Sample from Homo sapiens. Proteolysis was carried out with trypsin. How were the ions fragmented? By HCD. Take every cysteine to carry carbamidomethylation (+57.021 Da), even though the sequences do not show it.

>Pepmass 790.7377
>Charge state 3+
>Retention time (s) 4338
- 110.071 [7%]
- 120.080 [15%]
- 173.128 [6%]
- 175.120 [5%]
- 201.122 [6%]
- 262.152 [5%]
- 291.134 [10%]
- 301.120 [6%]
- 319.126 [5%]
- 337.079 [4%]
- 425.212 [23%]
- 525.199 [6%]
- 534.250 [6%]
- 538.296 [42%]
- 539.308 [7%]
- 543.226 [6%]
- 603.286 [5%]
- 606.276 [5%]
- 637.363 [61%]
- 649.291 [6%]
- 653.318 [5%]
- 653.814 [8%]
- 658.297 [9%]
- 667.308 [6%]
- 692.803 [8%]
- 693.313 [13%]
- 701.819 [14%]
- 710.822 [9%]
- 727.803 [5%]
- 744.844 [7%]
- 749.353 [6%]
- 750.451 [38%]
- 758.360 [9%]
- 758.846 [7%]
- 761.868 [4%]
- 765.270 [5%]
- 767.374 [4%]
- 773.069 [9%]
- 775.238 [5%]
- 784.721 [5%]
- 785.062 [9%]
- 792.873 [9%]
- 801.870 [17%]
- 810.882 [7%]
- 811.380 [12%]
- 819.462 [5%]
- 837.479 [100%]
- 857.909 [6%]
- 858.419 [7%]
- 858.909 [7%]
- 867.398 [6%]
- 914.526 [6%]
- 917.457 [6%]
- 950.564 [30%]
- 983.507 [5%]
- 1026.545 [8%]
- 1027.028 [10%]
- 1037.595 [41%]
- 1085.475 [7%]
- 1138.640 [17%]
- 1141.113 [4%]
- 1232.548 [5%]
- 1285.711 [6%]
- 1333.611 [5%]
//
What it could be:
1. [Acetyl]-EFSHLGKEDFTSLSLVLYSR: firm
Calculated mass: 2369.1903 Da | Bonds covered: 13 of 19 | Source protein: Vitamin D-binding protein (GC, P02774) | Residues: 31-50 | Organism: Homo sapiens | Order taken from the database: E1-F2, S3-H4, L5-D9
Matched peaks: Imm-H = 110.071, Imm-F = 120.080, internal SL-CO = 173.128, y1 = 175.120, internal SL = 201.122, y2 = 262.152, a2 = 291.134, b2-H2O = 301.120, b2 = 319.126, y3 = 425.212, b4-H2O = 525.199, b9-H2O²⁺ = 534.250, y4 = 538.296, b4 = 543.226, y5 = 637.363, b11-H2O²⁺ = 658.297, b11²⁺ = 667.308, b12-H2O²⁺ = 701.819, b12²⁺ = 710.822, y6 = 750.451, b13-H2O²⁺ = 758.360, b13-NH3²⁺ = 758.846, b13²⁺ = 767.374, precursor-H2O³⁺ = 784.721, precursor-NH3³⁺ = 785.062, b14-H2O²⁺ = 801.870, b14²⁺ = 810.882, b14²⁺ 13C = 811.380, y7-H2O = 819.462, y7 = 837.479, b15-H2O²⁺ = 858.419, b15-NH3²⁺ = 858.909, y8 = 950.564, y18²⁺ = 1026.545, y9 = 1037.595, b9 = 1085.475, y10 = 1138.640, b10 = 1232.548, y11 = 1285.711, b11 = 1333.611